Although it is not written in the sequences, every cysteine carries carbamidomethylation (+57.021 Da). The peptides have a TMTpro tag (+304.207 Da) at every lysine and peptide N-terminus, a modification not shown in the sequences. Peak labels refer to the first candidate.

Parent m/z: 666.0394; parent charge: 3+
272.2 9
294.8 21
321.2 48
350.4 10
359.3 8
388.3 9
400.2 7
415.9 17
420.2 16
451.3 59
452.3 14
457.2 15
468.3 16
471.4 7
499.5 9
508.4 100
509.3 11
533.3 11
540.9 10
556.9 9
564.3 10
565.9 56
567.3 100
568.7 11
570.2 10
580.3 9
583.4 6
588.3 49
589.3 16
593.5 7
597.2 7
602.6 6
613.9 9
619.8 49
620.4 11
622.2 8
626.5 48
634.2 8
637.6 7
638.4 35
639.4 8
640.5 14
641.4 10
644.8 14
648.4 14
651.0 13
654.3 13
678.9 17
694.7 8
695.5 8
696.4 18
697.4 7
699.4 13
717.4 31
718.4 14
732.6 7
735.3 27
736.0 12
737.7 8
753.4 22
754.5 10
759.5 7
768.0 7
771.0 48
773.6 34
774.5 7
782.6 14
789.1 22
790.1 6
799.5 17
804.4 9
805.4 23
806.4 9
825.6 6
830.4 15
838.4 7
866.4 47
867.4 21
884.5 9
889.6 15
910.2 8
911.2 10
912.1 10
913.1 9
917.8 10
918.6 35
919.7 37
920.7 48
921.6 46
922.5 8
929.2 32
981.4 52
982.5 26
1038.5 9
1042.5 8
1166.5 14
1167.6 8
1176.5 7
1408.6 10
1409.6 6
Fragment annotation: 294.8: y2++, 359.3: y3++, 420.2: b1, 451.3: y1, 452.3: y1 13C, 508.4: y6++, 533.3: b2, 556.9: y7-H2O++, 565.9: y7++, 588.3: y2, 589.3: y2 13C, 622.2: y8++, 640.5: b9++, 651.0: y9++, 696.4: b3, 697.4: b3 13C, 699.4: y3-H2O, 717.4: y3, 718.4: y3 13C, 732.6: y10++, 735.3: b4-H2O, 753.4: b4, 754.5: b4 13C, 773.6: b11++, 789.1: y11++, 830.4: y4, 838.4: a5, 866.4: b5, 867.4: b5 13C, 981.4: b6, 982.5: b6 13C, 1038.5: b7, 1166.5: b8, 1167.6: b8 13C, 1408.6: b10, 1409.6: b10 13C
Match: DIYGLN[Deamidated]GQIEHK
Match probability: 0.99
Mods: deamidation on N6; Molecular formula: C77[13C]14H144N18[15N]4O27; Monoisotopic mass: 1995.0922 Da; Cleavages seen: 11 of 11; Protein's organism: Homo sapiens; Stretches of unproven order: none

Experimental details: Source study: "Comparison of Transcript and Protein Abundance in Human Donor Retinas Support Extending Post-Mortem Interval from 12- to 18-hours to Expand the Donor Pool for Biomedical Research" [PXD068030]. The origin of the sample is Homo sapiens. Experimental condition: material: retina (macular punch inferior to fovea); mixed in multiplex: post-mortem interval 12 h and 18 h, 7 donors; fraction: high pH fraction 22% acetonitrile. Protein cleavage by trypsin. Instrument = Orbitrap Eclipse; fragmentation = CID. Low-resolution MS/MS; allow 0.5 m/z on fragment masses.